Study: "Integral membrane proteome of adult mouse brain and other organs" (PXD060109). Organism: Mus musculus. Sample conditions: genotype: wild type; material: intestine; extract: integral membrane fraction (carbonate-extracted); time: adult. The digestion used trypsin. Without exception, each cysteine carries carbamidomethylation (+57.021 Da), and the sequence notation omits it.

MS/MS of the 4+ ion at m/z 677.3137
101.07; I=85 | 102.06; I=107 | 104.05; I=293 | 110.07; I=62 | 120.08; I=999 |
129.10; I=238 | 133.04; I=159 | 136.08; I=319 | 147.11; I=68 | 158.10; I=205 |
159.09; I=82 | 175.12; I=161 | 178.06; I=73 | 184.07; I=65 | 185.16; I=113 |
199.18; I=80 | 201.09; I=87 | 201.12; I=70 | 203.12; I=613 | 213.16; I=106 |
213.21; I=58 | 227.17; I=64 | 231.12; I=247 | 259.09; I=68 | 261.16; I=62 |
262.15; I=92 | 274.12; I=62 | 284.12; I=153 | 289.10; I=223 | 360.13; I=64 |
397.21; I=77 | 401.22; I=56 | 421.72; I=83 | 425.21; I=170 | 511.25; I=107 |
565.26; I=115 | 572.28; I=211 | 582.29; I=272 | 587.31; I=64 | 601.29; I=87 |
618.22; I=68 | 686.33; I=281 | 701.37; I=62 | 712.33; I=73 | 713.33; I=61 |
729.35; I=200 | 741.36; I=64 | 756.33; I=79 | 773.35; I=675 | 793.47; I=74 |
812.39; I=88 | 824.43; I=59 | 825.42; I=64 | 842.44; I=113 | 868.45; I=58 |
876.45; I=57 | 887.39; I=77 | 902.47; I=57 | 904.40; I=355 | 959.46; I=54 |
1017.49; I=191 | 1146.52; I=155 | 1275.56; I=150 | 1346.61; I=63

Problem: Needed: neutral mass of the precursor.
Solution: 2705.226 Da, from (m/z − 1.00728) × 4.

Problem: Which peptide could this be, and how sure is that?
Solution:
1) MVPADLNAFLCQAEELMSNFYSR, very strong, 99%

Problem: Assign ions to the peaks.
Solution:
101.07,imm(Q)
102.06,imm(E)
104.05,imm(M)
120.08,imm(F)
133.04,imm(C(cam))
136.08,imm(Y)
175.12,y1
201.09,internal AE
203.12,a2
231.12,b2
259.09,internal EE
261.16,internal FL
262.15,y2
274.12,internal LC
284.12,internal PAD
289.10,internal CQ
360.13,internal CQA
397.21,internal PADL
425.21,y3
511.25,internal PADLN
565.26,y9-NH3 2+
572.28,y4
582.29,internal PADLNA
686.33,y5
741.36,b7
756.33,y6-NH3
773.35,y6
812.39,b8
887.39,y7-NH3
904.40,y7
959.46,b9
1017.49,y8
1146.52,y9
1275.56,y10
1346.61,y11